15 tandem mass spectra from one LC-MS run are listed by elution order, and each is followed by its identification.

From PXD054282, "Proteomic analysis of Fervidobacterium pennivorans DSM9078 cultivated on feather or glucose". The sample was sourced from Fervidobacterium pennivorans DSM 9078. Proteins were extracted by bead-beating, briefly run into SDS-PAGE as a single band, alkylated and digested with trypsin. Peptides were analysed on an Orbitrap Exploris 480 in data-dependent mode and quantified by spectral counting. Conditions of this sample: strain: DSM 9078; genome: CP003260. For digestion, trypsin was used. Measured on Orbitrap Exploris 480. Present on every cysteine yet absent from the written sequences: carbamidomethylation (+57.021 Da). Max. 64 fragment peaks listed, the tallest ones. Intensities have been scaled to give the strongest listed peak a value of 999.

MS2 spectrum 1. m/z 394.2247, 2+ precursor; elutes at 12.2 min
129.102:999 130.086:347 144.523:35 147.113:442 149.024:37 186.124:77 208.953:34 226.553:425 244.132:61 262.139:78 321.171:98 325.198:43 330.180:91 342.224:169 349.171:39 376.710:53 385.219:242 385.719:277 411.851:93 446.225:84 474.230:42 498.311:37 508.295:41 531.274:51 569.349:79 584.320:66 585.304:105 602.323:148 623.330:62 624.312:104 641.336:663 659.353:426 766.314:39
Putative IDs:
1. GKRPSDK: 99%
Calculated monoisotopic mass: 786.4348 Da; Intensity explained: 69%; From protein: Large ribosomal subunit protein uL2 (rplB, H9UD94); Location: 261-267; Organism: Fervidobacterium pennivorans
Annotation: 129.102 [y1-H2O] | 130.086 [y1-NH3] | 147.113 [y1] | 186.124 [b2] | 244.132 [y2-H2O] | 262.139 [y2] | 321.171 [b6++] | 325.198 [b3-NH3] | 342.224 [b3] | 349.171 [y3] | 385.219 [parent-H2O++] | 446.225 [y4] | 508.295 [b5-H2O] | 584.320 [y5-H2O] | 585.304 [y5-NH3] | 602.323 [y5] | 623.330 [b6-H2O] | 624.312 [b6-NH3] | 641.336 [b6]

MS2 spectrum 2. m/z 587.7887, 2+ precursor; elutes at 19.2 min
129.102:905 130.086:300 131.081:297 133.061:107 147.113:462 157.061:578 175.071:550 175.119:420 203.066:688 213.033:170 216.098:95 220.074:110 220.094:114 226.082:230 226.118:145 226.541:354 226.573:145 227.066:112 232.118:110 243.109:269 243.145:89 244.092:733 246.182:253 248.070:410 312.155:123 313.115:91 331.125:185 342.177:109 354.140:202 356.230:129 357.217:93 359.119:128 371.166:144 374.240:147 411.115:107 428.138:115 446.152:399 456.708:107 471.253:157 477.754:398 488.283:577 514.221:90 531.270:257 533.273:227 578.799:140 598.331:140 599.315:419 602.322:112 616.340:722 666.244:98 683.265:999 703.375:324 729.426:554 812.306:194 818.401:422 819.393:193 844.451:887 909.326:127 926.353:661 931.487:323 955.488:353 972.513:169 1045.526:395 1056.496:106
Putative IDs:
1. SDQDIQNQVK: 99%
Calculated monoisotopic mass: 1173.5626 Da; Intensity explained: 53%; From protein: S-layer protein (Ferpe_0956, H9UC23); Location: 329-338; Organism: Fervidobacterium pennivorans
Annotation: 129.102 [y1-H2O] | 130.086 [y1-NH3] | 147.113 [y1] | 175.071 [a2] | 203.066 [b2] | 216.098 [int(DQ-CO)] | 243.109 [int(QN)] | 244.092 [int(DQ)] | 246.182 [y2] | 313.115 [b3-H2O] | 331.125 [b3] | 342.177 [int(NQV)] | 356.230 [y3-H2O] | 357.217 [y3-NH3] | 359.119 [int(DQD)] | 371.166 [int(QNQ)] | 374.240 [y3] | 428.138 [b4-H2O] | 446.152 [b4] | 471.253 [y4-NH3] | 477.754 [y8-H2O++] | 488.283 [y4] | 599.315 [y5-NH3] | 616.340 [y5] | 729.426 [y6] | 844.451 [y7] | 955.488 [y8-NH3] | 972.513 [y8]

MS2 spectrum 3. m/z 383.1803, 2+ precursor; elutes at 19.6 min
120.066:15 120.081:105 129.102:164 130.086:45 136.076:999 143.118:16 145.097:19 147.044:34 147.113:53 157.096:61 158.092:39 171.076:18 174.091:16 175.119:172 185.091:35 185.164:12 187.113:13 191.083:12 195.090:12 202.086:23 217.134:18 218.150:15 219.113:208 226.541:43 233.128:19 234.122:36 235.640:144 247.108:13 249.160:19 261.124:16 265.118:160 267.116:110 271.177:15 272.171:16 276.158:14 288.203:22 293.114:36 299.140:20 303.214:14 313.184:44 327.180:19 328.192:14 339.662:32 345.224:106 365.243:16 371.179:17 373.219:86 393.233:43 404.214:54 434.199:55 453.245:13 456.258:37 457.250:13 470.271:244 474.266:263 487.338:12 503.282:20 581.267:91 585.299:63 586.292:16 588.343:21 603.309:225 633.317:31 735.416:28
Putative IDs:
1. SPFSGDR: 90%
Calculated monoisotopic mass: 764.3453 Da; Intensity explained: 13%; From protein: UDP-N-acetylmuramyl pentapeptide phosphotransferase/UDP-N-acetylglucosamine-1-phosphate transferase (Ferpe_0249, H9UA52); Location: 245-251; Organism: Fervidobacterium pennivorans
Annotation: 120.081 [imm(F)] | 157.096 [a2] | 158.092 [y1-NH3] | 175.119 [y1] | 185.091 [b2] | 339.662 [y6++] | 434.199 [y4] | 581.267 [y5]

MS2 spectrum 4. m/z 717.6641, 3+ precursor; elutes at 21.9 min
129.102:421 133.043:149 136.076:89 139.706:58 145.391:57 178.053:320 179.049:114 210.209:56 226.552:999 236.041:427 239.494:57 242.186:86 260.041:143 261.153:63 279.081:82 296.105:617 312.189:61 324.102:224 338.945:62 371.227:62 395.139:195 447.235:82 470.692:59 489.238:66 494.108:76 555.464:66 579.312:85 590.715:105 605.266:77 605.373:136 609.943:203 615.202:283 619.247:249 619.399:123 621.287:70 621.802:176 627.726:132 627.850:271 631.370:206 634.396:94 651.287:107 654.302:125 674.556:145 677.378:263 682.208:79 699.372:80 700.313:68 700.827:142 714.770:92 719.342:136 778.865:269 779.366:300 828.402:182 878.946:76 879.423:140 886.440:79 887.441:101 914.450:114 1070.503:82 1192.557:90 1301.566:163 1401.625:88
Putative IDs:
1. CYATVGVVGNEDHKNESSGK: 90%
Calculated monoisotopic mass: 2149.9698 Da; Intensity explained: 32%; From protein: Large ribosomal subunit protein uL2 (rplB, H9UD94); Location: 189-208; Organism: Fervidobacterium pennivorans
Annotation: 129.102 [y1-H2O] | 133.043 [a1] | 136.076 [imm(Y)] | 296.105 [a2] | 324.102 [b2] | 395.139 [b3] | 489.238 [y5-H2O] | 621.287 [y6] | 651.287 [y12++] | 700.827 [y13++] | 778.865 [y15++] | 779.366 [y15++ isotope] | 828.402 [y16++] | 886.440 [y8] | 914.450 [y18++] | 1301.566 [y12]

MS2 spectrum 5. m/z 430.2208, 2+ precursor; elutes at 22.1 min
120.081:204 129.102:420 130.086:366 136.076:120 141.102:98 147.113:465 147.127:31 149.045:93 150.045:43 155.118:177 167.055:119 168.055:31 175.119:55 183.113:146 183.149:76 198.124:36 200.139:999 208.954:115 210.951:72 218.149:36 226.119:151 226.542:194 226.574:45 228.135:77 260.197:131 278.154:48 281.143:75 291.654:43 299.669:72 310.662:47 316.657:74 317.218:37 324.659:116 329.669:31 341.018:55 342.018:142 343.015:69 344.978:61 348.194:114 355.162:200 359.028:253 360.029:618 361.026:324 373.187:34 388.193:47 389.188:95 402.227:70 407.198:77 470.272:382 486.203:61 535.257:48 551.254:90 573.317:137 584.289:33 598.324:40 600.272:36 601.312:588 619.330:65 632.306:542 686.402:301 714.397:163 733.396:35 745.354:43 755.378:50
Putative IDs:
1. NIPQEMK: 99%
Calculated monoisotopic mass: 858.4269 Da; Intensity explained: 36%; From protein: Uncharacterized protein (Ferpe_0829, H9UBQ2); Location: 58-64; Organism: Fervidobacterium pennivorans
Annotation: 129.102 [y1-H2O] | 130.086 [y1-NH3] | 147.113 [y1] | 200.139 [a2] | 228.135 [b2] | 278.154 [y2] | 316.657 [y5++] | 355.162 [int(PQE)] | 389.188 [y3-H2O] | 407.198 [y3] | 486.203 [int(PQEM)] | 535.257 [y4] | 632.306 [y5]

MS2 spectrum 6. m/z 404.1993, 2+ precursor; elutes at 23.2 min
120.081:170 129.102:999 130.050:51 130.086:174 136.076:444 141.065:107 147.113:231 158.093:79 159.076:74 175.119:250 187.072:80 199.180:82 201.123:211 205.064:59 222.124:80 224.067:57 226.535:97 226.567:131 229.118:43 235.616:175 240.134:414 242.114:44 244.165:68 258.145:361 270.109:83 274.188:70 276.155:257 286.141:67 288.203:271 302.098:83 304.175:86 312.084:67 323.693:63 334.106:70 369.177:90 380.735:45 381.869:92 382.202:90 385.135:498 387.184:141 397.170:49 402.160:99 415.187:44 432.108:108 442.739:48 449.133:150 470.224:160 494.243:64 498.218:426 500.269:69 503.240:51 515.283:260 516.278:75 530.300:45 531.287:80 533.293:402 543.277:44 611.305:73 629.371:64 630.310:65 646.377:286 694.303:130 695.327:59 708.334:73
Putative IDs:
1. ISTDM[+15.9949]PK: 90%
Calculated monoisotopic mass: 806.3844 Da; Intensity explained: 20%; From protein: ClpP class periplasmic serine protease (Ferpe_1168, H9UCM2); Location: 240-246; Organism: Fervidobacterium pennivorans
Annotation: 129.102 [y1-H2O] | 130.086 [y1-NH3] | 147.113 [y1] | 201.123 [b2] | 244.165 [y2] | 543.277 [y5-CH4SO] | 630.310 [y6-CH4SO] | 694.303 [y6]
Probably co-isolated: M[+15.9949]GEDILEKEK [z=3] - 205.064 [b2] | 276.155 [y2] | 334.106 [b3] | 449.133 [b4] | 533.293 [y4] | 646.377 [y5]

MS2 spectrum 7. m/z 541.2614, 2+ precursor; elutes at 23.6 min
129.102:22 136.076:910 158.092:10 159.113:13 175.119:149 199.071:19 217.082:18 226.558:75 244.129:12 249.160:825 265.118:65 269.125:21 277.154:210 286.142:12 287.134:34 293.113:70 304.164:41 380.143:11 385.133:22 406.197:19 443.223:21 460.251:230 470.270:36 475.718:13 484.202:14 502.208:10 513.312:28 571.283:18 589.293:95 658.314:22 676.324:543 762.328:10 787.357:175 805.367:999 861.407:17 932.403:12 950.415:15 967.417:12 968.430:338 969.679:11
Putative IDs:
1. LYESEGVER: 99%
Calculated monoisotopic mass: 1080.5088 Da; Intensity explained: 94%; From protein: ABC-type sugar transport system, periplasmic component (Ferpe_0448, H9UAP5); Location: 338-346; Organism: Fervidobacterium pennivorans
Annotation: 136.076 [imm(Y)] | 158.092 [y1-NH3] | 175.119 [y1] | 199.071 [int(ES-H2O)] | 217.082 [int(ES)] | 249.160 [a2] | 265.118 [int(YE-CO)] | 277.154 [b2] | 286.142 [y5-H2O++] | 287.134 [y2-NH3] | 293.113 [int(YE)] | 304.164 [y2] | 380.143 [int(YES)] | 406.197 [b3] | 443.223 [y4-NH3] | 460.251 [y4] | 475.718 [y8-H2O++] | 571.283 [y5-H2O] | 589.293 [y5] | 658.314 [y6-H2O] | 676.324 [y6] | 787.357 [y7-H2O] | 805.367 [y7] | 950.415 [y8-H2O] | 968.430 [y8]

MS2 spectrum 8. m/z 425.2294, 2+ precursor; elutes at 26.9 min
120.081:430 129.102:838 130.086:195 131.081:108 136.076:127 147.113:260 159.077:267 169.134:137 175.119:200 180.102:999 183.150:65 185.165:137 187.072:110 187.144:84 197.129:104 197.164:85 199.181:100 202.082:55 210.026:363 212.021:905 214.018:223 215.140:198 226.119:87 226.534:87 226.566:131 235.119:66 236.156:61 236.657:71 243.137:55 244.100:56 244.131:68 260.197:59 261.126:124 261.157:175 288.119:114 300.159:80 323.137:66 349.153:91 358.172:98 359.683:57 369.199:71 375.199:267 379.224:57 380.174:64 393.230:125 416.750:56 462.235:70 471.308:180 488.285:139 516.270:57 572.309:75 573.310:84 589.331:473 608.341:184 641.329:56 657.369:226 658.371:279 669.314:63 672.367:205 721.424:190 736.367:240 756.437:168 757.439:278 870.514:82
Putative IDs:
1. LM[+15.9949]TLNNK: 99%
Calculated monoisotopic mass: 848.4426 Da; Intensity explained: 31%; From protein: ABC-type sugar transport system, periplasmic component (Ferpe_1216, H9UCR1); Location: 124-130; Organism: Fervidobacterium pennivorans
Annotation: 129.102 [y1-H2O] | 130.086 [y1-NH3] | 147.113 [y1] | 197.129 [b2-CH4SO] | 244.131 [y2-NH3] | 261.126 [b2] | 261.157 [y2] | 358.172 [y3-NH3] | 359.683 [y6-H2O++] | 375.199 [y3] | 393.230 [parent-CH4SO++] | 488.285 [y4] | 572.309 [y5-NH3] | 589.331 [y5] | 672.367 [y6-CH4SO] | 736.367 [y6]

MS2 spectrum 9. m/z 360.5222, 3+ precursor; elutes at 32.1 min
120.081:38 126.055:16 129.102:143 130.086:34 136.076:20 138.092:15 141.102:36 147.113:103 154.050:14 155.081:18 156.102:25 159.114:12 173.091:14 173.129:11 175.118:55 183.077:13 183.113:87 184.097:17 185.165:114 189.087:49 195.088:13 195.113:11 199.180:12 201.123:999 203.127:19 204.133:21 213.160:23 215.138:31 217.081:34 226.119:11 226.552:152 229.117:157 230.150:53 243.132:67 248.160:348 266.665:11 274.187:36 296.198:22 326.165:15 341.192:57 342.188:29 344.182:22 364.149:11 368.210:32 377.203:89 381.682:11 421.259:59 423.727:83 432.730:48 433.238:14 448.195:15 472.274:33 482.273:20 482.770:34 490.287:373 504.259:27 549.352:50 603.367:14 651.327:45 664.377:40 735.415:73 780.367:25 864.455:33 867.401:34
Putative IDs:
1. VLSEFYHGK: 90%
Calculated monoisotopic mass: 1078.5447 Da; Intensity explained: 17%; From protein: CRISPR system Cms endoribonuclease Csm3 (Ferpe_1552, H9UDM6); Location: 61-69; Organism: Fervidobacterium pennivorans
Annotation: 120.081 [imm(F)] | 129.102 [y1-H2O] | 130.086 [y1-NH3] | 136.076 [imm(Y)] | 147.113 [y1] | 185.165 [a2] | 204.133 [y2] | 213.160 [b2] | 326.165 [y5++] | 341.192 [y3] | 381.682 [y6-H2O++] | 504.259 [y4] | 651.327 [y5] | 780.367 [y6] | 867.401 [y7]
Probably co-isolated: IVEADKFVR [z=3] - 175.118 [y1] | 274.187 [y2] | 421.259 [y3] | 549.352 [y4] | 664.377 [y5] | 735.415 [y6] | 864.455 [y7]

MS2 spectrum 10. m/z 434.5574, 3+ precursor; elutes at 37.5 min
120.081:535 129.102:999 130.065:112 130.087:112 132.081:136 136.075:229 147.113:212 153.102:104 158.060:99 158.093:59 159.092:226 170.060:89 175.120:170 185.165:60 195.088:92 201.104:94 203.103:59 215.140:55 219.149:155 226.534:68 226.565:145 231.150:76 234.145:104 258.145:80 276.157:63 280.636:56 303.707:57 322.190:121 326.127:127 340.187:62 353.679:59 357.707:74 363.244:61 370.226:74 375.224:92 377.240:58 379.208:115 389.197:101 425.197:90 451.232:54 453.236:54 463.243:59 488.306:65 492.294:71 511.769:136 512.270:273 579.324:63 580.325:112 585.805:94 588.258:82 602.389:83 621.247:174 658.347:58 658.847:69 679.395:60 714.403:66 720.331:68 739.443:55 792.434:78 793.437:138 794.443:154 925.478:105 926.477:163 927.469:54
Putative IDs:
1. MGHVYPEIVEK: 99%
Calculated monoisotopic mass: 1300.6486 Da; Intensity explained: 31%; From protein: Alanine--tRNA ligase (alaS, H9U9P0); Location: 335-345; Organism: Fervidobacterium pennivorans
Annotation: 129.102 [y1-H2O] | 130.087 [y1-NH3] | 136.075 [imm(Y)] | 147.113 [y1] | 258.145 [y2-H2O] | 276.157 [y2] | 326.127 [b3] | 357.707 [y6++] | 375.224 [y3] | 425.197 [b4] | 488.306 [y4] | 585.805 [y10++] | 588.258 [b5] | 714.403 [y6]

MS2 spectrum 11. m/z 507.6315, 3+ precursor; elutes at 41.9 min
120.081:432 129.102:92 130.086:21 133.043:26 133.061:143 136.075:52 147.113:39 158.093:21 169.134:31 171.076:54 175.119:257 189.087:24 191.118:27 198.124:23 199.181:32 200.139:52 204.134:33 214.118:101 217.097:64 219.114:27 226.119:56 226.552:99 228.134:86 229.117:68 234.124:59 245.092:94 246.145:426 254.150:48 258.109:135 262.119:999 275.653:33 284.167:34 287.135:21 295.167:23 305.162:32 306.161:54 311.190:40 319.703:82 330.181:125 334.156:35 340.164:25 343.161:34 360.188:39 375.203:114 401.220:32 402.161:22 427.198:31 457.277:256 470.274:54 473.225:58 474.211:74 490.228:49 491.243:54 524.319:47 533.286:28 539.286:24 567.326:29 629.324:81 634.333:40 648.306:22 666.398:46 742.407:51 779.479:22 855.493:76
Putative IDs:
1. IKNNPVLIGDPGVGK: 98%
Calculated monoisotopic mass: 1519.8722 Da; Intensity explained: 17%; From protein: ATPase with chaperone activity, ATP-binding subunit (Ferpe_0227, H9UA35); Location: 201-215; Organism: Fervidobacterium pennivorans
Annotation: 129.102 [y1-H2O] | 130.086 [y1-NH3] | 147.113 [y1] | 204.134 [y2] | 275.653 [b5-NH3++] | 284.167 [b5++] | 306.161 [y7-H2O++] | 457.277 [y5] | 470.274 [b4] | 567.326 [b5] | 629.324 [y7] | 666.398 [b6] | 742.407 [y8] | 779.479 [b7] | 855.493 [y9]

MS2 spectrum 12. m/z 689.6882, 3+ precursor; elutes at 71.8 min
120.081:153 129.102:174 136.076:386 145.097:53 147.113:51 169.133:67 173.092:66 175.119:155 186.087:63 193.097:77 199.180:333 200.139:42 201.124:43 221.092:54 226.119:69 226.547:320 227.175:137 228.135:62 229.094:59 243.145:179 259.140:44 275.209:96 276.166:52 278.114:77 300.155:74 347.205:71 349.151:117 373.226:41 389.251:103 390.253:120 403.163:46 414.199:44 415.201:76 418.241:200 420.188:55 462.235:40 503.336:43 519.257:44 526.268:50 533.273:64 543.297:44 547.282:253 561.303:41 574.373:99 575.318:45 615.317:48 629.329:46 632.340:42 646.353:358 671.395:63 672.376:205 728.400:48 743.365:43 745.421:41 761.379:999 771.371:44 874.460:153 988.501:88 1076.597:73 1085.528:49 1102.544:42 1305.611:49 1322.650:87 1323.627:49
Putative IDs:
1. IIANYAVGYNNIDVEAATR: 99%
Calculated monoisotopic mass: 2066.0433 Da; Intensity explained: 63%; From protein: Lactate dehydrogenase-like oxidoreductase (Ferpe_0663, H9UB98); Location: 73-91; Organism: Fervidobacterium pennivorans
Annotation: 136.076 [imm(Y)] | 145.097 [int(AT-CO)] | 173.092 [int(AT)] | 175.119 [y1] | 186.087 [int(AN)] | 193.097 [int(GY-CO)] | 199.180 [a2] | 200.139 [int(NI-CO)] | 221.092 [int(GY)] | 227.175 [b2] | 228.135 [int(NI)] | 229.094 [int(NN)] | 259.140 [y2-NH3] | 276.166 [y2] | 278.114 [int(NY)] | 300.155 [int(VEA)] | 347.205 [y3] | 349.151 [int(ANY)] | 418.241 [y4] | 420.188 [int(ANYA)] | 462.235 [int(IANY)] | 547.282 [y5] | 575.318 [b5] | 629.329 [b6-NH3] | 646.353 [b6] | 728.400 [b7-NH3] | 743.365 [y7-H2O] | 745.421 [b7] | 761.379 [y7] | 874.460 [y8] | 988.501 [y9] | 1085.528 [y10-NH3] | 1102.544 [y10] | 1305.611 [y12-NH3]

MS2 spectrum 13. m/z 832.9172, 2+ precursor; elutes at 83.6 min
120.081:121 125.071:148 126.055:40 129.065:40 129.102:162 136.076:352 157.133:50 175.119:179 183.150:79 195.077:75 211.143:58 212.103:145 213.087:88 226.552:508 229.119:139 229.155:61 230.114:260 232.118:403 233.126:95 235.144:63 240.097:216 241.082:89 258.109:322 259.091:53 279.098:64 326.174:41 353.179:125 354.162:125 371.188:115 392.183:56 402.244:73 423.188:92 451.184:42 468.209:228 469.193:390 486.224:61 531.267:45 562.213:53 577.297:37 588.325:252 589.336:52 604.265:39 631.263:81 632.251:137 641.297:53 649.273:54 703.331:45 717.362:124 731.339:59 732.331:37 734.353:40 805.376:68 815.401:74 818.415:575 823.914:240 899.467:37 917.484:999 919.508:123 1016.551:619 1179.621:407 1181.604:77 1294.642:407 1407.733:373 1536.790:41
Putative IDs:
1. QELDYVVTEWGAVR: 99%
Calculated monoisotopic mass: 1663.8206 Da; Intensity explained: 70%; From protein: Acetyl-CoA hydrolase (Ferpe_0634, H9UB70); Location: 379-392; Organism: Fervidobacterium pennivorans
Annotation: 129.065 [int(GA)] | 136.076 [imm(Y)] | 175.119 [y1] | 229.119 [int(LD)] | 230.114 [a2] | 240.097 [b2-H2O] | 241.082 [b2-NH3] | 258.109 [b2] | 279.098 [int(DY)] | 353.179 [b3-H2O] | 354.162 [b3-NH3] | 371.188 [b3] | 392.183 [int(LDY)] | 402.244 [y4] | 468.209 [b4-H2O] | 469.193 [b4-NH3] | 486.224 [b4] | 588.325 [y5] | 631.263 [b5-H2O] | 632.251 [b5-NH3] | 649.273 [b5] | 717.362 [y6] | 731.339 [b6-NH3] | 818.415 [y7] | 823.914 [parent-H2O++] | 899.467 [y8-H2O] | 917.484 [y8] | 1016.551 [y9] | 1179.621 [y10] | 1294.642 [y11] | 1407.733 [y12] | 1536.790 [y13]

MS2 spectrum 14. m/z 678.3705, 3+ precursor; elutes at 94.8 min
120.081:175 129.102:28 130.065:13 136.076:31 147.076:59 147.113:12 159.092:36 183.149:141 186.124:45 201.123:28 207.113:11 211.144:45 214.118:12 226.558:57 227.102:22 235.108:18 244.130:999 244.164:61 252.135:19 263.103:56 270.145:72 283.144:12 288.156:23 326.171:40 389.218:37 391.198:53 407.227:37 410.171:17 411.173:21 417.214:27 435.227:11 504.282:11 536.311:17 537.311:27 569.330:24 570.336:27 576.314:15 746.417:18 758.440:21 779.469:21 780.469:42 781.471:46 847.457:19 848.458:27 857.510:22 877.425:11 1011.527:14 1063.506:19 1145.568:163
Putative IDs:
1. IKVDEEYWIVAEGLLQK: 90%
Calculated monoisotopic mass: 2032.0881 Da; Intensity explained: 7%; From protein: Isoleucine--tRNA ligase (ileS, Q9XDB4); Location: 250-266; Organism: Fervidobacterium pennivorans
Annotation: 129.102 [y1-H2O] | 136.076 [imm(Y)] | 147.113 [y1] | 159.092 [imm(W)] | 758.440 [y7] | 857.510 [y8] | 877.425 [b7] | 1063.506 [b8]

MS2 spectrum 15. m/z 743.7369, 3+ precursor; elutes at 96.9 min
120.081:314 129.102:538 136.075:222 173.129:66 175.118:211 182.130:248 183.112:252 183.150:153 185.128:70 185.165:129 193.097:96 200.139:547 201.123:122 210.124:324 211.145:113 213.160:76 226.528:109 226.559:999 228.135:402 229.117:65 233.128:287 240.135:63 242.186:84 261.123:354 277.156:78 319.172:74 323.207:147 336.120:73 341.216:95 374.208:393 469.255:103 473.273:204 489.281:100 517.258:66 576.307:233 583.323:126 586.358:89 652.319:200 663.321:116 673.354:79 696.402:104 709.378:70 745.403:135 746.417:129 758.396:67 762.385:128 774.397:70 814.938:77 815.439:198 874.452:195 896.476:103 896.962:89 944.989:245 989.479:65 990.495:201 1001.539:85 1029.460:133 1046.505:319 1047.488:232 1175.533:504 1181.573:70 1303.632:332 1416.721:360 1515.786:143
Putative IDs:
1. QVIPYIVLKEGDEYIFFR: 99%
Calculated monoisotopic mass: 2228.1881 Da; Intensity explained: 64%; From protein: Phosphoesterase (MutT family) (Ferpe_1972, H9UES7); Location: 62-79; Organism: Fervidobacterium pennivorans
Annotation: 120.081 [imm(F)] | 136.075 [imm(Y)] | 175.118 [y1] | 183.150 [int(IP-CO)] | 185.165 [int(VI-CO)] | 200.139 [a2] | 210.124 [b2-H2O] | 211.145 [int(IP)] | 213.160 [int(VI)] | 228.135 [b2] | 233.128 [int(PY-CO)] | 242.186 [int(LK)] | 261.123 [int(PY)] | 277.156 [int(YI)] | 323.207 [b3-H2O] | 341.216 [b3] | 374.208 [int(IPY)] | 469.255 [y3] | 473.273 [int(VIPY)] | 583.323 [b5-H2O] | 586.358 [int(PYIVL)] | 652.319 [y10++] | 696.402 [b6-H2O] | 745.403 [y5] | 758.396 [y12++] | 814.938 [y13++] | 815.439 [b14-H2O++] | 874.452 [y6] | 896.476 [y14++] | 944.989 [y15++] | 989.479 [y7] | 1001.539 [y16++] | 1029.460 [y8-NH3] | 1046.505 [y8] | 1175.533 [y9] | 1303.632 [y10] | 1416.721 [y11] | 1515.786 [y12]